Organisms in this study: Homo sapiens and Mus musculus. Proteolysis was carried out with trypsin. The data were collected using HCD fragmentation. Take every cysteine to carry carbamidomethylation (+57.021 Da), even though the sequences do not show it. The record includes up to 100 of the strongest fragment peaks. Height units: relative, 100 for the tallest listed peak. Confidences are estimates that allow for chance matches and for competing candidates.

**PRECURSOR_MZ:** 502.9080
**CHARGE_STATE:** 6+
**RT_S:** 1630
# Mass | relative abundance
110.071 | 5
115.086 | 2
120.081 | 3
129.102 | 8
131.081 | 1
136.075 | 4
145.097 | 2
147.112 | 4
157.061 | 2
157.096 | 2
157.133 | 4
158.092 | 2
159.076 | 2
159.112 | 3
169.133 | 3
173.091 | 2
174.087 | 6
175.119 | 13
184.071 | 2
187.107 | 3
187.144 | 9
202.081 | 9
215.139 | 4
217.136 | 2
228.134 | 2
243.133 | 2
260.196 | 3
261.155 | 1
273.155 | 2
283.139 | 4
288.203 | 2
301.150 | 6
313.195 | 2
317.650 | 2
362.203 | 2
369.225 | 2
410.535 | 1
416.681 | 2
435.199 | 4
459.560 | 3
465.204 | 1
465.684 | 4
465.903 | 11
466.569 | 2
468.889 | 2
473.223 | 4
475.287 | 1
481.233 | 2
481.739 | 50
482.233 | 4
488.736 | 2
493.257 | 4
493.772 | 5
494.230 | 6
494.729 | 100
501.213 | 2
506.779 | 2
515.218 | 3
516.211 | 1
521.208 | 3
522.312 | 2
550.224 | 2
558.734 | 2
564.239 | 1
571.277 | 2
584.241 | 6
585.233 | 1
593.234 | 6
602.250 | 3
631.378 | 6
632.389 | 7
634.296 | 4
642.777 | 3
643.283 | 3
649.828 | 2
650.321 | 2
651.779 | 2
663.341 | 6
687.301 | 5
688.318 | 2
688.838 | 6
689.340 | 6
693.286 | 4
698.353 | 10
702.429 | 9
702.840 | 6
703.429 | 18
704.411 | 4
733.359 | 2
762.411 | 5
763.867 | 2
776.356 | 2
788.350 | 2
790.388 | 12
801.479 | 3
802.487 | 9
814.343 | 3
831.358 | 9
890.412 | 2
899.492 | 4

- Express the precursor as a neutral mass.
  The expression (m/z − 1.00728) × 6 evaluates to 3011.404 Da.

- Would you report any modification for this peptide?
  None to report.

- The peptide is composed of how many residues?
  Residues: 28.

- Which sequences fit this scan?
  - TMHGHDHNVSSVAIMPNGDHIVSASRDK | 0.99

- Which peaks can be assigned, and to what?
  imm H (110.071) | y1-H2O+ (129.102) | y1+ (147.112) | b8++ (465.684) | y13+++ (465.903) | y9++ (506.779) | b9++ (515.218) | b10-NH3++ (550.224) | b10++ (558.734) | b5+ (564.239) | b11++ (602.250) | b12-H2O++ (642.777) | b12-H2O++ 13C (643.283) | y12++ (649.828) | b12++ (651.779) | y6+ (663.341) | b13++ (687.301) | y13-H2O++ (689.340) | y13++ (698.353) | y7+ (762.411) | y14++ (763.867)
Likely co-fragmented peptide: NSVAGVLTNK, 2+, precursor 501.78. Ions: b2+ (202.081) | y2+ (261.155) | b3+ (301.150) | y3+ (362.203) | y4+ (475.287) | y6+ (631.378) | y8+ (801.479)